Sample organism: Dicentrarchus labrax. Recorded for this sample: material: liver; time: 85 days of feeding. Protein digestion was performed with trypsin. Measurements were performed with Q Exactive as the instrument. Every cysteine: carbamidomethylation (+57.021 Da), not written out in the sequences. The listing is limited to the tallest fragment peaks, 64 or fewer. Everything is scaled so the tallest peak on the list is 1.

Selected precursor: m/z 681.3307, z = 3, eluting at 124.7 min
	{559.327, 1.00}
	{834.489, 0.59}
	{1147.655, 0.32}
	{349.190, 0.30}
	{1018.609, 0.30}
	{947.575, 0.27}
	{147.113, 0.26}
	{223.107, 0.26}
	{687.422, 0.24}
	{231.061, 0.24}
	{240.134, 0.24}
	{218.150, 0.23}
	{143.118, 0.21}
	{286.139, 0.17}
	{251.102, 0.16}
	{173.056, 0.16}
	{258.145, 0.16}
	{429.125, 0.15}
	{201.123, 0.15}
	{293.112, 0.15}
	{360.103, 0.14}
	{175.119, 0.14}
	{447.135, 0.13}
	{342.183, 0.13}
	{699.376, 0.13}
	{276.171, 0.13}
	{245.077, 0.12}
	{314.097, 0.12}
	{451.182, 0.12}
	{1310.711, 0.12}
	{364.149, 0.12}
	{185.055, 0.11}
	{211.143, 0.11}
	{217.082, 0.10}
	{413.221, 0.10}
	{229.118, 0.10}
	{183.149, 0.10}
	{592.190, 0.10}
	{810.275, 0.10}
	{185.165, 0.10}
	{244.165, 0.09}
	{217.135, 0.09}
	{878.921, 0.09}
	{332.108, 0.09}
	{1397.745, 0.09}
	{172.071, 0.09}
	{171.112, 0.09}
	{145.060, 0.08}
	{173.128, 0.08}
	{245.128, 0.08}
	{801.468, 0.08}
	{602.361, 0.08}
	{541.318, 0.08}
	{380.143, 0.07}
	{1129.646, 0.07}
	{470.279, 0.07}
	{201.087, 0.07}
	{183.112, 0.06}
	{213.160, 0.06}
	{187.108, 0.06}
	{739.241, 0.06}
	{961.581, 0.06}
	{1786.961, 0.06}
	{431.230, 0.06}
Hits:
1. DGIDDESYEAIFKPIMAK, 0.99
Modified residues: none | Elemental formula: C91H140N20O31S | Explained intensity: 79% | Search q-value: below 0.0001 | Precursor neutral mass: 2040.970 Da | Order taken from the database: D1-G2, D4-E6, P14-I15
Ions assigned: 147.113: y1; 218.150: y2; 349.190: y3; 559.327: y5; 687.422: y6; 834.489: y7; 947.575: y8; 1018.609: y9; 1147.655: y10; 1310.711: y11; 1397.745: y12; 699.376: y12^2; 878.921: y15^2; 173.056: b2; 286.139: b3; 201.123: y2-17; 1129.646: y10-18; 145.060: a2; 258.145: a3; 143.118: int(GI-28); 171.112: int(GI); 183.149: int(PI-28); 201.087: int(EA); 211.143: int(PI); 217.082: int(ES); 223.107: int(SY-28); 229.118: int(ID); 231.061: int(DD); 245.077: int(DE); 251.102: int(SY); 276.171: int(FK); 293.112: int(YE); 314.097: int(DES-18); 332.108: int(DES); 342.183: int(PIM); 360.103: int(DDE); 364.149: int(YEA); 380.143: int(ESY); 413.221: int(PIMA); 447.135: int(DDES); 451.182: int(SYEA); 470.279: int(KPIM)